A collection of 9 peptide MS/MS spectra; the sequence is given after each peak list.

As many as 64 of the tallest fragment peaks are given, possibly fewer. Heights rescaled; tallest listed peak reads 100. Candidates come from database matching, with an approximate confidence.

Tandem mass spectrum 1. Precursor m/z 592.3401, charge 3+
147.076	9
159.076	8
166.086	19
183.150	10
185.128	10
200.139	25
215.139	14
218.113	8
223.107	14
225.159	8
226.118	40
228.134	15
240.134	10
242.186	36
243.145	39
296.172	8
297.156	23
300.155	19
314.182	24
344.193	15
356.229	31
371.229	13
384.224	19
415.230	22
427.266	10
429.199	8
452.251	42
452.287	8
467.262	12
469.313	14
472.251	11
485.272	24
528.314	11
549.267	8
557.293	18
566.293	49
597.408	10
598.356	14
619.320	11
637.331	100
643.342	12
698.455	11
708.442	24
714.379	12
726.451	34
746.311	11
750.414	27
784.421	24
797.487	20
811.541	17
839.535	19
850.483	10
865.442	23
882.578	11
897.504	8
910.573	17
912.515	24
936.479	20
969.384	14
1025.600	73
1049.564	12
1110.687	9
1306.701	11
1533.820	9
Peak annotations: 166.086 y1 +F; 223.107 y2 +G; 452.251 y4 +KT; 566.293 y5 +N; 637.331 y6 +A; 750.414 y7 +I; 865.442 y8 +D; 936.479 y9 +A; 1049.564 y10 +I; 1306.701 y12 +KE; 1533.820 y14 +NL; 242.186 b2 +LK; 356.229 b3 +N; 469.313 b4 +L; 597.408 b5 +K; 726.451 b6 +E; 839.535 b7 +I; 910.573 b8 +A; 1025.600 b9 +D; 218.113 y4-17^2; 549.267 y5-17; 619.320 y6-18; 225.159 b2-17; 452.287 b4-17; 708.442 b6-18; 698.455 a6; 811.541 a7; 882.578 a8; 159.076 internal TG; 185.128 internal IA; 200.139 internal NL-28; 228.134 internal NL; 243.145 internal KN; 300.155 internal IAD; 314.182 internal ANK; 344.193 internal NKT; 371.229 internal LKE; 415.230 internal ANKT; 427.266 internal IANK; 429.199 internal EIAD; 485.272 internal NLKE
Candidate: LKNLKEIADIANKTGF
Reliability: 0.99
Formula: C80H135N21O24; Calculated mass: 1773.9989 Da; Protein match: Phosphoethanolamine N-methyltransferase 2 (pmt-2, Q22993)

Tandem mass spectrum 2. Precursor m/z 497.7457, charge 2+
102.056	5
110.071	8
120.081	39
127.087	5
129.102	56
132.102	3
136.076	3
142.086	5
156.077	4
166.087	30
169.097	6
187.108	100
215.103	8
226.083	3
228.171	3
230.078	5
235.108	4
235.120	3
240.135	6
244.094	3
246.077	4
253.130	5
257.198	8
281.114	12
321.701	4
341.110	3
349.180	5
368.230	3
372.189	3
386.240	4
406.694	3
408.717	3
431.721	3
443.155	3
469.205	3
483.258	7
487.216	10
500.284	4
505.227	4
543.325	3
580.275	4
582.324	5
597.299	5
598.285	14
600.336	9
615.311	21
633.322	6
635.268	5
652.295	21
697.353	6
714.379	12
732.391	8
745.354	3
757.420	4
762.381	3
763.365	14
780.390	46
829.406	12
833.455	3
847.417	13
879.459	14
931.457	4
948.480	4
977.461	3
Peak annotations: 166.087 y1 +F; 281.114 y2 +D; 652.295 y5 +KEN; 780.390 y6 +K; 879.459 y7 +V; 215.103 b2 +DV; 600.336 b5 +KKE; 714.379 b6 +N; 829.406 b7 +D; 635.268 y5-17; 762.381 y6-18; 763.365 y6-17; 431.721 y7-17^2; 582.324 b5-18; 697.353 b6-17; 349.180 b6-17^2; 406.694 b7-17^2; 187.108 a2; 226.083 internal EN-18; 228.171 internal VK; 230.078 internal ND; 244.094 internal EN; 257.198 internal KK; 368.230 internal KKE-18; 372.189 internal KEN; 386.240 internal KKE; 487.216 internal KEND; 500.284 internal KKEN; 102.056 immonium E; 120.081 immonium F
Candidate: DVKKENDF
Reliability: 0.99
Formula: C43H67N11O16; Calculated mass: 993.4767 Da; Protein match: G domain-containing protein (C18B2.5, H2KYV3)

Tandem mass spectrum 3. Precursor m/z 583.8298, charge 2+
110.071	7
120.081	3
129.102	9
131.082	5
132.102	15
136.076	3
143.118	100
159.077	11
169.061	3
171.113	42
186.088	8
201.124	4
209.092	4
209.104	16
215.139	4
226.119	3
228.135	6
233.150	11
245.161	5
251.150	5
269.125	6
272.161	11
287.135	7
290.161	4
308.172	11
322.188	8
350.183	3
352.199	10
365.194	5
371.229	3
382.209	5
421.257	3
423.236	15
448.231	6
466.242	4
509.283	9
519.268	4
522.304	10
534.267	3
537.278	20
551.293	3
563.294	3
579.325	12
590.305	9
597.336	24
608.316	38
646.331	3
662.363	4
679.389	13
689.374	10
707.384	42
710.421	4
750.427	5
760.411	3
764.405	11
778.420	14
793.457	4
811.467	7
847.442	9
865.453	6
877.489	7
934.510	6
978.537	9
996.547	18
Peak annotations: 132.102 y1 +L; 233.150 y2 +T; 597.336 y6; 710.421 y7 +I; 811.467 y8 +T; 996.547 y10 +GQ; 171.113 b2 +AV; 228.135 b3 +G; 707.384 b7; 778.420 b8 +A; 877.489 b9 +V; 934.510 b10 +G; 215.139 y2-18; 272.161 y3-18; 371.229 y4-18; 579.325 y6-18; 793.457 y8-18; 978.537 y10-18; 689.374 b7-18; 760.411 b8-18; 509.283 b11-18^2; 143.118 a2; 679.389 a7; 750.427 a8; 131.082 internal GT-28; 159.077 internal GT; 186.088 internal GQ; 209.104 internal HA; 251.150 internal IH; 269.125 internal GQT-18; 287.135 internal GQT; 308.172 internal HAV; 322.188 internal IHA; 352.199 internal TIH; 365.194 internal HAVG; 421.257 internal IHAV; 423.236 internal TIHA; 110.071 immonium H
Candidate: AVGQTIHAVGTL
Reliability: 0.99
Formula: C51H87N15O16; Calculated mass: 1165.6455 Da; Protein match: Galectin (lec-5, G5EFI4)

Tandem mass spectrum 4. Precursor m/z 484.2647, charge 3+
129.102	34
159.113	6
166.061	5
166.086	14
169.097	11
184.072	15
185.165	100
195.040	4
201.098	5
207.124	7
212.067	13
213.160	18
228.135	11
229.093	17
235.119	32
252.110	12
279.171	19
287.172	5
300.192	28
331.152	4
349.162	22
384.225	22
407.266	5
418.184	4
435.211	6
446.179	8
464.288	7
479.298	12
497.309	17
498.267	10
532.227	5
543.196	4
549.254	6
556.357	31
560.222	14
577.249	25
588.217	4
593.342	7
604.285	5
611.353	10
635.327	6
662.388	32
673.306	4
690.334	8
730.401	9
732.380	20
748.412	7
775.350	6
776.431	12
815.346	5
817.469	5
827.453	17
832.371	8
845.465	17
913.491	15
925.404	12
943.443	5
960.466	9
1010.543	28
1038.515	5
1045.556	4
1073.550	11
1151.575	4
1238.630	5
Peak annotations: 166.086 y1 +F; 279.171 y2 +L; 407.266 y3 +K; 464.288 y4 +G; 662.388 y6 +PT; 776.431 y7 +N; 913.491 y8 +H; 1010.543 y9 +P; 1238.630 y11 +NN; 213.160 b2 +VI; 185.165 a2; 287.172 internal TGK; 349.162 internal NPH; 384.225 internal PTGK; 497.309 internal PTGKL; 604.285 internal PHNPTG
Candidate: VINNPHNPTGKLF
Reliability: 0.99
Formula: C66H103N19O18; Calculated mass: 1449.7728 Da

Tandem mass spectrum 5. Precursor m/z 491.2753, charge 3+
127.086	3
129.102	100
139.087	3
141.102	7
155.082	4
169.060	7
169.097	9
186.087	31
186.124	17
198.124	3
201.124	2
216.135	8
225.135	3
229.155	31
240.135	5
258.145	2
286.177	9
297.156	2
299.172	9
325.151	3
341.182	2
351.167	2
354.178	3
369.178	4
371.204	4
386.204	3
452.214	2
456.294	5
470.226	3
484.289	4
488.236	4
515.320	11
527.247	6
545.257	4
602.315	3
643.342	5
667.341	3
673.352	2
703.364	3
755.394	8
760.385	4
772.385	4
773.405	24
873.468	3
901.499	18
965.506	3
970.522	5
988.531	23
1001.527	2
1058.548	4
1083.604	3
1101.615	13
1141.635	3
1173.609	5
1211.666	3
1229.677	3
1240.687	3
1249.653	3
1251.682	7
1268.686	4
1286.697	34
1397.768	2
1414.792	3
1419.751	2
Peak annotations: 229.155 y2 +PL; 286.177 y3 +G; 515.320 y5 +KT; 773.405 y7 +EE; 901.499 y8 +K; 988.531 y9 +S; 1101.615 y10 +L; 1229.677 y11 +Q; 1286.697 y12 +G; 1414.792 y13 +K; 186.124 b2 +GK; 371.204 b4 +GQ; 484.289 b5 +L; 755.394 y7-18; 970.522 y9-18; 1083.604 y10-18; 1211.666 y11-18; 1268.686 y12-18; 1397.768 y13-17; 169.097 b2-17; 225.135 b3-18; 354.178 b4-17; 456.294 a5; 127.086 internal GP-28; 155.082 internal GP; 186.087 internal GQ; 198.124 internal SK-18; 201.124 internal LS; 216.135 internal SK; 240.135 internal KE-18; 258.145 internal KE; 299.172 internal GQL; 386.204 internal GQLS; 488.236 internal EEKT
Candidate: GKGQLSKEEKTGPL
Reliability: 0.99
Formula: C63H110N18O22; Calculated mass: 1470.8042 Da; Protein match: NUC153 domain-containing protein (CELE_F58B3.4, Q20969)

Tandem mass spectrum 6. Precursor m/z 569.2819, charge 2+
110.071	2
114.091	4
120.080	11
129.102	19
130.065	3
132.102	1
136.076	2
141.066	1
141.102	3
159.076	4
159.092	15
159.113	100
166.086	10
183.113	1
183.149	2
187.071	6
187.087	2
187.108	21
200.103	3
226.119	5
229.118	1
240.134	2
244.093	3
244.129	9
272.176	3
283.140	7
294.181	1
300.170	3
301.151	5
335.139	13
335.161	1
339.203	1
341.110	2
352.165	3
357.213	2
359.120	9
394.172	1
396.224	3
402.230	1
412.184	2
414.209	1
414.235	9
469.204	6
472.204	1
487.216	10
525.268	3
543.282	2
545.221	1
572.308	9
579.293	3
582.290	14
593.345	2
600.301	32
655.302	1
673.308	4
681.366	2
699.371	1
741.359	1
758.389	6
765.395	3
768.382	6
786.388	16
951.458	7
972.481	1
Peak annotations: 166.086 y1 +F; 352.165 y2 +W; 593.345 y4 +KI; 765.395 y6 +GD; 951.458 y8 +GE; 187.108 b2 +SV; 244.129 b3 +G; 545.221 b6 +EGD; 972.481 b9 +KIW; 226.119 b3-18; 412.184 b5-18; 655.302 b7-18; 768.382 b8-18; 159.113 a2; 159.076 internal GE-28; 187.071 internal GE; 244.093 internal GEG; 272.176 internal IW-28; 300.170 internal IW; 301.151 internal GDK; 357.213 internal DKI; 359.120 internal GEGD; 414.235 internal GDKI; 120.080 immonium F; 159.092 immonium W
Candidate: SVGEGDKIWF
Reliability: 0.99
Formula: C53H76N12O16; Calculated mass: 1136.5502 Da; Protein match: Ribosome biogenesis protein BRX1 homolog (K12H4.3, P34524)

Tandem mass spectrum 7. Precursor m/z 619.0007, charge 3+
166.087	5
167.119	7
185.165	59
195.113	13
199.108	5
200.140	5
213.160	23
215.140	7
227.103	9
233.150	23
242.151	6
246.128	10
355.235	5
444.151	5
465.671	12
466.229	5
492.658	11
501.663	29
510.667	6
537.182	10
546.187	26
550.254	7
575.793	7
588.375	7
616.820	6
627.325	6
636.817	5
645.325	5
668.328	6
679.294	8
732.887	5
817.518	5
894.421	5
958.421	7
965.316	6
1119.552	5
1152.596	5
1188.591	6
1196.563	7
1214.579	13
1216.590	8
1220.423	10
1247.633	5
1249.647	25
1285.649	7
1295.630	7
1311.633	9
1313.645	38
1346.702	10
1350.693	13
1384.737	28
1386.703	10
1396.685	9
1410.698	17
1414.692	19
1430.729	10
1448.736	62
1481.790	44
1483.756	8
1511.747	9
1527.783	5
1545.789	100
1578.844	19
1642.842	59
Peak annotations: 233.150 y2 +TL; 588.375 y5 +KQV; 817.518 y7 +TK; 1448.736 y12; 1545.789 y13 +P; 1642.842 y14 +P; 213.160 b2 +VL; 215.140 y2-18; 1384.737 y12-64; 1430.729 y12-18; 1481.790 y13-64; 1527.783 y13-18; 1578.844 y14-64; 185.165 a2; 550.254 internal PPPEE; 679.294 internal PPPEEE
Candidate: VLPPPEEEM[+15.9949]TKKQVTL
Reliability: 0.90
Formula: C82H139N19O27S; Calculated mass: 1853.9809 Da

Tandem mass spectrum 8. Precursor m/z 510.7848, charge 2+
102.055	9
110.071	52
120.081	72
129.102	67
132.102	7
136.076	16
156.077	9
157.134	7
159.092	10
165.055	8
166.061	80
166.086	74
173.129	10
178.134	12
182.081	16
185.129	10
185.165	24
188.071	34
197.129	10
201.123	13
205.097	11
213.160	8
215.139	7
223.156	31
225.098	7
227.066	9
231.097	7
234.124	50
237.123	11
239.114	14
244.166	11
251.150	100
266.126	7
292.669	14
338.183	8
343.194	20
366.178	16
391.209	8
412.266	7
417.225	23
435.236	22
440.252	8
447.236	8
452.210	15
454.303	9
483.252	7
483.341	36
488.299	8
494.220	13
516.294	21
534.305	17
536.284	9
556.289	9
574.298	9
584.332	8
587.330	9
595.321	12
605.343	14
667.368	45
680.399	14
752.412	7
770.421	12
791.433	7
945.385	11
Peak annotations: 166.086 y1 +F; 237.123 y2 +A; 574.298 y5 +HTV; 770.421 y7 +PV; 251.150 b2 +IH; 584.332 b5 +PVH; 292.669 b5^2; 343.194 b6^2 +T; 556.289 y5-18; 752.412 y7-18; 667.368 b6-18; 223.156 a2; 338.183 internal VHT; 435.236 internal PVHT; 534.305 internal PVHTV; 605.343 internal PVHTVA; 110.071 immonium H; 120.081 immonium F
Candidate: IHPVHTVAF
Reliability: 0.99
Formula: C49H73N13O11; Calculated mass: 1019.5553 Da; Protein match: Mitotic checkpoint protein bub-3 (bub-3, Q9XWH0)

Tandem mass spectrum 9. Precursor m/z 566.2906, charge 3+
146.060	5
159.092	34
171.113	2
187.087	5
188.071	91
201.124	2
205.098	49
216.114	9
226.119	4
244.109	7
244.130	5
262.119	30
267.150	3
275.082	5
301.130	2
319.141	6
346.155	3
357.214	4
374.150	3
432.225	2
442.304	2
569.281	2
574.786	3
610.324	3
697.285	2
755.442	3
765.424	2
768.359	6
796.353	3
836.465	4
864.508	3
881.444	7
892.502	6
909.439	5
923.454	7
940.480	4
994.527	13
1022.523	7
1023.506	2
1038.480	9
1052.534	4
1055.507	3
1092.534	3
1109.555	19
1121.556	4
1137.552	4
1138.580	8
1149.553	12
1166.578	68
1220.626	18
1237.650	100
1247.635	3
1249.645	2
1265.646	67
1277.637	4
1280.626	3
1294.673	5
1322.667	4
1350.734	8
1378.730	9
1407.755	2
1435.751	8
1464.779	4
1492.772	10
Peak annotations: 205.098 y1 +W; 262.119 y2 +G; 319.141 y3 +G; 432.225 y4 +I; 244.130 b2 +KD; 357.214 b3 +L; 755.442 b6 +IER; 892.502 b7 +H; 1052.534 b8 +C[+57.0215]; 1109.555 b9 +G; 1166.578 b10 +G; 1265.646 b11 +V; 1378.730 b12 +I; 1435.751 b13 +G; 1492.772 b14 +G; 187.087 y1-18; 244.109 y2-18; 301.130 y3-18; 226.119 b2-18; 1092.534 b9-17; 1149.553 b10-17; 574.786 b10-18^2; 1247.635 b11-18; 864.508 a7; 1138.580 a10; 1237.650 a11; 1350.734 a12; 1407.755 a13; 1464.779 a14; 171.113 internal IG; 275.082 internal C[+57.0215]GG; 374.150 internal C[+57.0215]GGV; 159.092 immonium W
Candidate: KDLIERHC[+57.0215]GGVIGGW
Reliability: 0.99
Formula: C74H117N23O21S; Calculated mass: 1695.8515 Da; Protein match: NADH dehydrogenase [ubiquinone] flavoprotein 1, mitochondrial (nuo-1, Q17880)

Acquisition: The biological source of the sample is Caenorhabditis elegans. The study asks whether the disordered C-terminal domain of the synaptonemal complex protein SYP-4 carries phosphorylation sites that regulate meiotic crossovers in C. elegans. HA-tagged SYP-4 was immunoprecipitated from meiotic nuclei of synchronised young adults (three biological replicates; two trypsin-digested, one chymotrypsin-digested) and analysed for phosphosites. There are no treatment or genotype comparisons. Proteolysis was carried out with chymotrypsin.